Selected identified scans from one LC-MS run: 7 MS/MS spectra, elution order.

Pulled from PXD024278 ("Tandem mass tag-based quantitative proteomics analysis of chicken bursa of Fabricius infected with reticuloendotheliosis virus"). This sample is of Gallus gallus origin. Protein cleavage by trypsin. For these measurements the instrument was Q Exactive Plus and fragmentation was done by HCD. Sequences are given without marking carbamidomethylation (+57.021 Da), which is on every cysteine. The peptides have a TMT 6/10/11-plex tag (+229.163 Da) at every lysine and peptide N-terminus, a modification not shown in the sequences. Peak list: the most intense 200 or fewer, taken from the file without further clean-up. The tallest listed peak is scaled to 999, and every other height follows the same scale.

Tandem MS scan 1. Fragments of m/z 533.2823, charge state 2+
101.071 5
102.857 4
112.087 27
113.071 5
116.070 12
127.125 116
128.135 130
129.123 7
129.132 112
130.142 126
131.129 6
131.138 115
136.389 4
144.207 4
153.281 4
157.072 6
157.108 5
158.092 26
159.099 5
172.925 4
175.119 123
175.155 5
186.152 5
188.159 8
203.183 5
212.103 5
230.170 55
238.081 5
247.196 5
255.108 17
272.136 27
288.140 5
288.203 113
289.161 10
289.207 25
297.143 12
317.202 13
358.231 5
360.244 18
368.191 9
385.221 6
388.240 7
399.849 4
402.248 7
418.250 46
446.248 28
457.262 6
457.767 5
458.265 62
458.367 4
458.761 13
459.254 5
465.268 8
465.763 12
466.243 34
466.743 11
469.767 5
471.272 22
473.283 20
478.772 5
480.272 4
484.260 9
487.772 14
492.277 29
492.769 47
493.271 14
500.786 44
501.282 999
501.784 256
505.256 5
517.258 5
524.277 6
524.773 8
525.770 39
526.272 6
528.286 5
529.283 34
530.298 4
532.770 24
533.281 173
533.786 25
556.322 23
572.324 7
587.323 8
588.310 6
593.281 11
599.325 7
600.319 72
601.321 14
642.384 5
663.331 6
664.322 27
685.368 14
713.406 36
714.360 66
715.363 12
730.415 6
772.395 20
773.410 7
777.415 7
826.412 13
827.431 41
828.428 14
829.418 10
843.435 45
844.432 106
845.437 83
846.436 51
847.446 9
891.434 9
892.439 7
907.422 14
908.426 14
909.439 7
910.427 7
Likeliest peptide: SEM[+15.9949]ALNR (fairly high)
Formula: C40[13C]4H77N12[15N]O15S
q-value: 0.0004
Organism: Gallus gallus
Annotation: 175.12: y1, 289.16: y2, 402.25: y3, 473.28: y4, 317.20: b1, 446.25: b2, 593.28: b3, 664.32: b4, 157.11: y1-H2O, 158.09: y1-NH3, 272.14: y2-NH3, 385.22: y3-NH3, 556.32: y5-CH4SO, 685.37: y6-CH4SO, 529.28: b3-CH4SO, 600.32: b4-CH4SO, 713.41: b5-CH4SO, 418.25: a2, 501.28: precursor-CH4SO++, 524.28: precursor-H2O++, 524.77: precursor-NH3++, 533.28: precursor++, 112.09: Imm-R-NH3, 230.17: tag ion, 127.13: tag reporter, 128.14: tag reporter, 129.13: tag reporter, 130.14: tag reporter, 131.14: tag reporter, 501.78: precursor-CH4SO++ isotope, 533.79: precursor++ isotope, 601.32: b4-CH4SO isotope

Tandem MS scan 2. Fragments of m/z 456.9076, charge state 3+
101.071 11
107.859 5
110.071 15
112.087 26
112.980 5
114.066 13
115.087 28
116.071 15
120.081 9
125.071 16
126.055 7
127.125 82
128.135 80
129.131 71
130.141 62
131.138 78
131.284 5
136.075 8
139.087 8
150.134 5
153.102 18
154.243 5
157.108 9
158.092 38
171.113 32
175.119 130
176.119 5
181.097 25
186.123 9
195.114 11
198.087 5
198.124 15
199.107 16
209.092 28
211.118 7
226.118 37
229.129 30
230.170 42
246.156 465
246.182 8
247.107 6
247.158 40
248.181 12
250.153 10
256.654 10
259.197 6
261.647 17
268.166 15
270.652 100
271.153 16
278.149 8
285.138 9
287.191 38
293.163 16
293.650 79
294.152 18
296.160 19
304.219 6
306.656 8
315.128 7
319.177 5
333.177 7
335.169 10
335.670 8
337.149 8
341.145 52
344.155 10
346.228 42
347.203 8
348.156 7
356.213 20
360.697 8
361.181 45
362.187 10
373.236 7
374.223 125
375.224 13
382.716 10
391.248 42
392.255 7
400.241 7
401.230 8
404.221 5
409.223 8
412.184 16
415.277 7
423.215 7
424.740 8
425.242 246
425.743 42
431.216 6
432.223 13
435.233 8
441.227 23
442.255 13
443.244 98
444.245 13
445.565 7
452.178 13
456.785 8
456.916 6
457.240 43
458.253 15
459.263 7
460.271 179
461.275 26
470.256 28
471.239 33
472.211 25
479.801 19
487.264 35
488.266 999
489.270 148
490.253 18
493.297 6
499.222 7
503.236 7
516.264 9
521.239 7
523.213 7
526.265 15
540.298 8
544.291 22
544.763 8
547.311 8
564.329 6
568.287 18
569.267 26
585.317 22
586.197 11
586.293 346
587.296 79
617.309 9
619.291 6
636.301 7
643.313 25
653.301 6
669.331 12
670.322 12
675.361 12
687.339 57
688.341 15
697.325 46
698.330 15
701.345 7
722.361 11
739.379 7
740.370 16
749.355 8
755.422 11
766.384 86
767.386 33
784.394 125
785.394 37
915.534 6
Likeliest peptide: GSNPPTPQDAR (high)
Formula: C54[13C]4H94N17[15N]O20
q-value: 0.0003
Organism: Gallus gallus
Annotation: 175.12: y1, 246.16: y2, 361.18: y3, 181.10: y3++, 586.29: y5, 293.65: y5++, 687.34: y6, 784.39: y7, 441.23: y8++, 287.19: b1, 374.22: b2, 488.27: b3, 585.32: b4, 157.11: y1-H2O, 158.09: y1-NH3, 229.13: y2-NH3, 344.16: y3-NH3, 472.21: y4-NH3, 569.27: y5-NH3, 285.14: y5-NH3++, 669.33: y6-H2O, 335.17: y6-H2O++, 432.22: y8-H2O++, 356.21: b2-H2O, 470.26: b3-H2O, 471.24: b3-NH3, 568.29: b4-NH3, 766.38: b6-NH3, 259.20: a1, 346.23: a2, 460.27: a3, 171.11: int. PT-CO, 195.11: int. PP, 198.12: int. PQ-CO, 199.11: int. PT, 226.12: int. PQ, 278.15: int. PPT-H2O, 296.16: int. PPT, 315.13: int. QDA, 341.15: int. PQD, 412.18: int. PQDA, 636.30: int. PPTPQD, 101.07: Imm-Q, 112.09: Imm-R-NH3, 230.17: tag ion, 127.13: tag reporter, 128.14: tag reporter, 129.13: tag reporter, 130.14: tag reporter, 131.14: tag reporter, 247.16: y2 isotope, 294.15: y5++ isotope, 335.67: y6-H2O++ isotope, 362.19: y3 isotope, 375.22: b2 isotope, 461.28: a3 isotope, 489.27: b3 isotope, 587.30: y5 isotope, 688.34: y6 isotope, 767.39: b6-NH3 isotope, 785.39: y7 isotope

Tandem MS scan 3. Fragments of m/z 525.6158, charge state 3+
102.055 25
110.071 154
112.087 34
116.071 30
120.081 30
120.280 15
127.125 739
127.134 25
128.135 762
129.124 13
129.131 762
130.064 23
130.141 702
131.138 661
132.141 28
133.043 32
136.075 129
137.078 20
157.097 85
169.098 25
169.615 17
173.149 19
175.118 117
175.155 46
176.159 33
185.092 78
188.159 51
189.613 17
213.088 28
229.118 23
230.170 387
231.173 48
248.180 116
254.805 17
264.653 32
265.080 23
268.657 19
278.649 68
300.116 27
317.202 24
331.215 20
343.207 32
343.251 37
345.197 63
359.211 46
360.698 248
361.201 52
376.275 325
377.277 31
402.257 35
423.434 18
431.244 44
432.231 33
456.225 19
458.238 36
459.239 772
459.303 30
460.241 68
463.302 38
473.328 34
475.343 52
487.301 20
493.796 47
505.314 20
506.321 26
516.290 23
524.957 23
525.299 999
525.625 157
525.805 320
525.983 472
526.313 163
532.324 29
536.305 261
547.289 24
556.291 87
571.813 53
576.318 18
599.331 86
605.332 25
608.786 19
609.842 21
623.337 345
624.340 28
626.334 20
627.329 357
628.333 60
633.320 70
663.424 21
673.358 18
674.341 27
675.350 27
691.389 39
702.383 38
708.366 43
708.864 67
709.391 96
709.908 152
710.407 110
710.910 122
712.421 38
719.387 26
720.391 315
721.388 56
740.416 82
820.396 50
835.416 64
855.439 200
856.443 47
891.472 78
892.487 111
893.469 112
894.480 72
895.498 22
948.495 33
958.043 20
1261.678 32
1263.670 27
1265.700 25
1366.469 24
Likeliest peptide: DNPALDPSCK (fairly high)
Formula: C61[13C]8H113N15[15N]2O22S
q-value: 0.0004
Organism: Gallus gallus
Annotation: 376.28: y1, 536.31: y2, 268.66: y2++, 623.34: y3, 720.39: y4, 360.70: y4++, 835.42: y5, 948.50: y6, 345.20: b1, 459.24: b2, 556.29: b3, 627.33: b4, 740.42: b5, 855.44: b6, 605.33: y3-H2O, 702.38: y4-H2O, 317.20: a1, 431.24: a2, 599.33: a4, 712.42: a5, 157.10: int. PS-CO, 169.10: int. PA, 185.09: int. PS, 213.09: int. DP, 229.12: int. LD, 300.12: int. DPS, 133.04: Imm-C(cam), 230.17: tag ion, 127.13: tag reporter, 127.13: tag reporter, 128.14: tag reporter, 129.13: tag reporter, 130.14: tag reporter, 131.14: tag reporter, 132.14: tag reporter isotope, 231.17: tag ion isotope, 361.20: y4++ isotope, 377.28: y1 isotope, 460.24: b2 isotope, 624.34: y3 isotope, 628.33: b4 isotope, 721.39: y4 isotope, 856.44: b6 isotope

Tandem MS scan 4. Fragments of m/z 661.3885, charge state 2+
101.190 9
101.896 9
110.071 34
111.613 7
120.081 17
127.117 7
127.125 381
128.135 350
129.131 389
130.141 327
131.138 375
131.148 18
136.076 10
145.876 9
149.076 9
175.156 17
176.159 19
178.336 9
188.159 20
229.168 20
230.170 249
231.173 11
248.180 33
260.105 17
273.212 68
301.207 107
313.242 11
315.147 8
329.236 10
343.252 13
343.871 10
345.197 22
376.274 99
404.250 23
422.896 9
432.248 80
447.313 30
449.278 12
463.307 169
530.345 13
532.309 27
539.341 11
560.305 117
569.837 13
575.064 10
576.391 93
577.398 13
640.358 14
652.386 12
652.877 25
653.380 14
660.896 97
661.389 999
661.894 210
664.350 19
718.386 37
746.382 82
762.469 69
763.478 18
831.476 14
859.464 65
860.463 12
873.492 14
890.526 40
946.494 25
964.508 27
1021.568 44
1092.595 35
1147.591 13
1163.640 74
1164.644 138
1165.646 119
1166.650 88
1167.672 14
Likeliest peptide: AMQWISK (high)
Formula: C55[13C]8H102N12[15N]2O14S
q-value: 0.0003
Organism: Gallus gallus
Annotation: 376.27: y1, 463.31: y2, 576.39: y3, 762.47: y4, 890.53: y5, 1021.57: y6, 301.21: b1, 432.25: b2, 560.31: b3, 746.38: b4, 859.46: b5, 946.49: b6, 273.21: a1, 404.25: a2, 532.31: a3, 718.39: a4, 831.48: a5, 652.39: precursor-H2O++, 652.88: precursor-NH3++, 661.39: precursor++, 260.11: int. MQ, 315.15: int. QW, 230.17: tag ion, 127.13: tag reporter, 128.14: tag reporter, 129.13: tag reporter, 130.14: tag reporter, 131.14: tag reporter, 131.15: tag reporter, 231.17: tag ion isotope, 577.40: y3 isotope, 653.38: precursor-NH3++ isotope, 661.89: precursor++ isotope, 763.48: y4 isotope, 860.46: b5 isotope

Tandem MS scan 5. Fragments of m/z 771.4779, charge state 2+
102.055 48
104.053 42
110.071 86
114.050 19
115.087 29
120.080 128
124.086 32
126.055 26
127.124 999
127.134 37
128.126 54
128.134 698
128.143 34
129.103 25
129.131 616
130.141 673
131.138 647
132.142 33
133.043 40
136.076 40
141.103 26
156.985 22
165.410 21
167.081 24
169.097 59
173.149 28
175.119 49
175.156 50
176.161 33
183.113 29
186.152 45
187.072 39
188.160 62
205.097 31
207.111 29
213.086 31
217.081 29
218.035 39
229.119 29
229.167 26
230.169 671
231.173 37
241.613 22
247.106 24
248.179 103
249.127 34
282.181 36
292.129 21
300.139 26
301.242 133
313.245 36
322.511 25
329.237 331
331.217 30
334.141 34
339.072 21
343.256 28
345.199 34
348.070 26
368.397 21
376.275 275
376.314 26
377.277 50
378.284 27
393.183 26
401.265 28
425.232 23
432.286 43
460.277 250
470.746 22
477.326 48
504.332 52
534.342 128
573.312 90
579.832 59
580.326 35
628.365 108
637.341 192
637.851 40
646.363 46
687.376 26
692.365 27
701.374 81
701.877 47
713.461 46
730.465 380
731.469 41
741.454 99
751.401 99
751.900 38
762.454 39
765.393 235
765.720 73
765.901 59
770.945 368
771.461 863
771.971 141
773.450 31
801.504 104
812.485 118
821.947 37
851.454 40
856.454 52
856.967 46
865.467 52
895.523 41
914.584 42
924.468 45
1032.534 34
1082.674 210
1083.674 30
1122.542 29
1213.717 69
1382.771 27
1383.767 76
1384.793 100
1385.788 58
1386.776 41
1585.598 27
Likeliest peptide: VMPALAPVGTK (high)
Formula: C65[13C]8H126N14[15N]2O17S
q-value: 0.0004
Organism: Gallus gallus
Annotation: 376.28: y1, 477.33: y2, 534.34: y3, 730.47: y5, 801.50: y6, 914.58: y7, 1082.67: y9, 1213.72: y10, 329.24: b1, 460.28: b2, 628.37: b4, 741.45: b5, 812.49: b6, 301.24: a1, 432.29: a2, 713.46: a5, 282.18: int. PAL, 300.14: int. MPA, 104.05: Imm-M, 230.17: tag ion, 127.12: tag reporter, 127.13: tag reporter, 128.13: tag reporter, 128.13: tag reporter, 129.13: tag reporter, 130.14: tag reporter, 131.14: tag reporter, 132.14: tag reporter isotope, 231.17: tag ion isotope, 377.28: y1 isotope, 378.28: y1 2nd isotope, 731.47: y5 isotope, 1083.67: y9 isotope

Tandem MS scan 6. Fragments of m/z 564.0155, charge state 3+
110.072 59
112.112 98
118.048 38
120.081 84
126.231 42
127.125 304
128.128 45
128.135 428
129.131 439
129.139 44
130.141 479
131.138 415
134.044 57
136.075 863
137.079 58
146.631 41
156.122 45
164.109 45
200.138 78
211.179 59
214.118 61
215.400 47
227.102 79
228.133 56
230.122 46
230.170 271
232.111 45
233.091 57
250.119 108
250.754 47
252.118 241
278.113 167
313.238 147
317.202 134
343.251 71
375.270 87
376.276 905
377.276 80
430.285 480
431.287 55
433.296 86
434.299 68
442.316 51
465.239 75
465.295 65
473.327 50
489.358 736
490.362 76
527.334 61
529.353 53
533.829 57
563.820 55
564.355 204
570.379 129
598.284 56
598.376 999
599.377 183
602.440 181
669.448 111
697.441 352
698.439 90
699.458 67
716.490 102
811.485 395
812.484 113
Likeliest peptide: SLPAVNYNLLK (high)
Formula: C73[13C]8H134N16[15N]2O20
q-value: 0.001
Organism: Gallus gallus
Annotation: 376.28: y1, 489.36: y2, 602.44: y3, 716.49: y4, 317.20: b1, 430.29: b2, 527.33: b3, 598.38: b4, 697.44: b5, 811.49: b6, 699.46: y4-NH3, 570.38: a4, 669.45: a5, 200.14: int. NL-CO, 214.12: int. VN, 228.13: int. NL, 250.12: int. NY-CO, 278.11: int. NY, 136.08: Imm-Y, 230.17: tag ion, 127.13: tag reporter, 128.13: tag reporter, 128.14: tag reporter, 129.13: tag reporter, 129.14: tag reporter, 130.14: tag reporter, 131.14: tag reporter, 137.08: Imm-Y isotope, 377.28: y1 isotope, 431.29: b2 isotope, 490.36: y2 isotope, 599.38: b4 isotope, 698.44: b5 isotope, 812.48: b6 isotope

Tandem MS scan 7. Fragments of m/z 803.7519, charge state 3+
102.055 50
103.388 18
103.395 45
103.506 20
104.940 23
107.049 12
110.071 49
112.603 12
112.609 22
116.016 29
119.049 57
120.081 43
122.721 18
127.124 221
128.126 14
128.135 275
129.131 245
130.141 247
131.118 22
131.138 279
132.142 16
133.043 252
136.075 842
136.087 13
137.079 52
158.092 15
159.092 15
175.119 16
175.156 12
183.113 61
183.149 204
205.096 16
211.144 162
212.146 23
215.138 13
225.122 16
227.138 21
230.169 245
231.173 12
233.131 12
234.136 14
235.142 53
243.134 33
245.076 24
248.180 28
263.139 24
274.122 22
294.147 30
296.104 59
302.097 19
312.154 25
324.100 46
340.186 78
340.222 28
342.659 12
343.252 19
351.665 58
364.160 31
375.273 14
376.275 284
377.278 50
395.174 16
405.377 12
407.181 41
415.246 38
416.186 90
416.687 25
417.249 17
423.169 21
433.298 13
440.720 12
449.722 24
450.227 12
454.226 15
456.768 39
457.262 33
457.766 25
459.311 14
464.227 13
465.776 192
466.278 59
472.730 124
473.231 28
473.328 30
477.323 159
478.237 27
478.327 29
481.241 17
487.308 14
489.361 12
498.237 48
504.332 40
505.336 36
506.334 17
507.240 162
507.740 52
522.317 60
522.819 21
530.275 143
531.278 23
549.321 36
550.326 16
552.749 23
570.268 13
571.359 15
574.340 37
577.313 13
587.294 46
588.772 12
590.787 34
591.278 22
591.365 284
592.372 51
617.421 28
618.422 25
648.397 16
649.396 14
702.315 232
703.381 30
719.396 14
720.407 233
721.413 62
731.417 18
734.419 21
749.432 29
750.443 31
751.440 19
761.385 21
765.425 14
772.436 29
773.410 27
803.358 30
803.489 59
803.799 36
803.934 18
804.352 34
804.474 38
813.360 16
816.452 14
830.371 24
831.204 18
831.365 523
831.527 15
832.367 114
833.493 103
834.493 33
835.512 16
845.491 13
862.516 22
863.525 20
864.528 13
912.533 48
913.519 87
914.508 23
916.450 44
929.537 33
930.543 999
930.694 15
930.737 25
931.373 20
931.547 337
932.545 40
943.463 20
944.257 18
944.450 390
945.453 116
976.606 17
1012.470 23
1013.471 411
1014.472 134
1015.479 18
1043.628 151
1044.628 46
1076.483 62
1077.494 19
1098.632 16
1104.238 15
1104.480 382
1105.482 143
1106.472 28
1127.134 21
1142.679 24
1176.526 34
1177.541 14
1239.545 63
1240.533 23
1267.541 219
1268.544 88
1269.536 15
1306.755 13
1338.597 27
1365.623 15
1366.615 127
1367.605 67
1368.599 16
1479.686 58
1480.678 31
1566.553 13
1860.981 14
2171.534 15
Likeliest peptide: GQDGDELCYVLPLENTK (high)
Formula: C99[13C]8H171N23[15N]2O35S
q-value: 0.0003
Organism: Gallus gallus
Annotation: 376.28: y1, 477.32: y2, 591.37: y3, 720.41: y4, 833.49: y5, 417.25: y5++, 930.54: y6, 465.78: y6++, 1043.63: y7, 522.32: y7++, 415.25: b2, 530.28: b3, 587.29: b4, 831.37: b6, 944.45: b7, 1104.48: b8, 1267.54: b9, 1366.62: b10, 1479.69: b11, 459.31: y2-H2O, 574.34: y3-NH3, 703.38: y4-NH3, 912.53: y6-H2O, 913.52: y6-NH3, 456.77: y6-H2O++, 457.26: y6-NH3++, 570.27: b4-NH3, 813.36: b6-H2O, 916.45: a7, 1076.48: a8, 1239.55: a9, 183.15: int. LP-CO, 211.14: int. LP, 215.14: int. EL-CO, 225.12: int. EL-H2O, 235.14: int. YV-CO, 243.13: int. EL, 245.08: int. DE, 263.14: int. YV, 274.12: int. LC, 296.10: int. CY-CO, 302.10: int. GDE, 324.10: int. CY, 340.19: int. PLE, 423.17: int. CYV, 454.23: int. PLEN, 102.06: Imm-E, 133.04: Imm-C(cam), 136.08: Imm-Y, 230.17: tag ion, 127.12: tag reporter, 128.13: tag reporter, 128.14: tag reporter, 129.13: tag reporter, 130.14: tag reporter, 131.14: tag reporter, 132.14: tag reporter isotope, 137.08: Imm-Y isotope, 212.15: int. LP isotope, 231.17: tag ion isotope, 377.28: y1 isotope, 457.77: y6-NH3++ isotope, 466.28: y6++ isotope, 478.33: y2 isotope, 522.82: y7++ isotope, 531.28: b3 isotope, 592.37: y3 isotope, 721.41: y4 isotope, 832.37: b6 isotope, 834.49: y5 isotope, 945.45: b7 isotope, 1044.63: y7 isotope, 1077.49: a8 isotope, 1105.48: b8 isotope, 1268.54: b9 isotope, 1269.54: b9 2nd isotope, 1480.68: b11 isotope